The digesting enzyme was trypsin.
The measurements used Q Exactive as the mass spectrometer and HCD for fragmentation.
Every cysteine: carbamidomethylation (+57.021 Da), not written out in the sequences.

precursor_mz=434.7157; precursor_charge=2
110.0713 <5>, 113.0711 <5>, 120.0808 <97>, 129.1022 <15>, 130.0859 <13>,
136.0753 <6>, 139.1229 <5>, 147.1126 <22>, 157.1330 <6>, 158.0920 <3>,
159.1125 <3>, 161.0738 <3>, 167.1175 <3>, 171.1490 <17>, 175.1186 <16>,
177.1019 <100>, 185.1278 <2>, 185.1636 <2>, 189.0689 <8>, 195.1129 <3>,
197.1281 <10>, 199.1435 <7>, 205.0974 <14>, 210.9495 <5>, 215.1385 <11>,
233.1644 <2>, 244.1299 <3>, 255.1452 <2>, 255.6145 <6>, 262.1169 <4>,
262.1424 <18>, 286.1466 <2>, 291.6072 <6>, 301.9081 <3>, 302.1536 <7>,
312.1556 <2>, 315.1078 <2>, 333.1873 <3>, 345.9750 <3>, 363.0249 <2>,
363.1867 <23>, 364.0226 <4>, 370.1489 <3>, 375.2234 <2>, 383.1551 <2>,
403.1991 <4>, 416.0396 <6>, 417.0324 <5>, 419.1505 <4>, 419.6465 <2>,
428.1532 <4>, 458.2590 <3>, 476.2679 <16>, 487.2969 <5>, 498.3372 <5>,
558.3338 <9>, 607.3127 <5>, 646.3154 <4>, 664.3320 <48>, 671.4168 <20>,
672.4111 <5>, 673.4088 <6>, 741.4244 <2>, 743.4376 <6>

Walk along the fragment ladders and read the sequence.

Neutral precursor mass: 867.417 Da, from m/z 434.7157 at charge 2+.

y series from the C-terminal end, starting value H2O + H+ (19.018):
y1 147.1126: +128.0948 = K
y2 262.1424: +115.0298 = D
y3 363.1867: +101.0443 = T
y4 476.2679: +113.0812 = L/I
y5 607.3127: +131.0448 = M
y6 664.3320: +57.0193 = G
MH+ exceeds the last y ion by 204.09, corresponding to a gap consistent with F + G

Series: b; read from: N-terminus; start: a proton (1.007):
b2 205.0974: +204.0901 = a gap consistent with F + G
b3 262.1169: +57.0195 = G

These steps get as far as <204.0901>GMLTDK, leaving the gaps open. L is written for L/I.

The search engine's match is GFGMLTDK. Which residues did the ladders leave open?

204.0901: GF, 204.090 by calculation
Whole peptide: calculated 867.416 Da, measured 867.417.

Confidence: 99%
Fragment annotation: 120.0808 (immonium F); 129.1022 (y1-H2O+); 130.0859 (y1-NH3+); 147.1126 (y1+); 161.0738 (internal-GM-CO); 177.1019 (a2+); 189.0689 (internal-GM); 197.1281 (internal-LT-H2O); 205.0974 (b2+); 215.1385 (internal-LT); 244.1299 (y2-H2O+); 262.1169 (b3+); 262.1424 (y2+); 302.1536 (internal-GML); 363.1867 (y3+); 403.1991 (internal-GMLT); 458.2590 (y4-H2O+); 476.2679 (y4+); 607.3127 (y5+); 646.3154 (y6-H2O+); 664.3320 (y6+)